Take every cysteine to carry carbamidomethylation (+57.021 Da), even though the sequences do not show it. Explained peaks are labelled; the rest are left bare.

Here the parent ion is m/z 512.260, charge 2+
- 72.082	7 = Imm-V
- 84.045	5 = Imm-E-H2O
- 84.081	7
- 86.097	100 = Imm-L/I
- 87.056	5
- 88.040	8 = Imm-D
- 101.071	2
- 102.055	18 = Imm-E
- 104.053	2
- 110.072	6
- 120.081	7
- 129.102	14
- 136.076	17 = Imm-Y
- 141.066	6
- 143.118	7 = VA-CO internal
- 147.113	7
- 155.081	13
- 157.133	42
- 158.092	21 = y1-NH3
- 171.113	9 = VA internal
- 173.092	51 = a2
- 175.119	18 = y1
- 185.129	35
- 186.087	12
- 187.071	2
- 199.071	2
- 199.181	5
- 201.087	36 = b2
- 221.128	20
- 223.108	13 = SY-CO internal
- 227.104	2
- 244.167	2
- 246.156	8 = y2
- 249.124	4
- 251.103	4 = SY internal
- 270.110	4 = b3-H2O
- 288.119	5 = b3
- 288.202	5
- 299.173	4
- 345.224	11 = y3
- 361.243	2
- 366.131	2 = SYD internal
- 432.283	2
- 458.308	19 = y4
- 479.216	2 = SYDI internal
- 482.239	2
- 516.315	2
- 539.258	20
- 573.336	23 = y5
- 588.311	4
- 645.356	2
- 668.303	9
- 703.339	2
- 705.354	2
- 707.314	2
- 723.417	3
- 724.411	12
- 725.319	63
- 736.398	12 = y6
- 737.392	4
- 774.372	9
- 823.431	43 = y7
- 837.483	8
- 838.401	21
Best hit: AESYDIVAR (high)
Modified residues: none
Chemical formula: C44H70N12O16
Calculated mass: 1022.5033 Da
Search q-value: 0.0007
Stretches of unproven order: A1-E2

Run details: Sample: Frankia alni. Cleaved with trypsin. What were the spectra measured on? Q Exactive HF.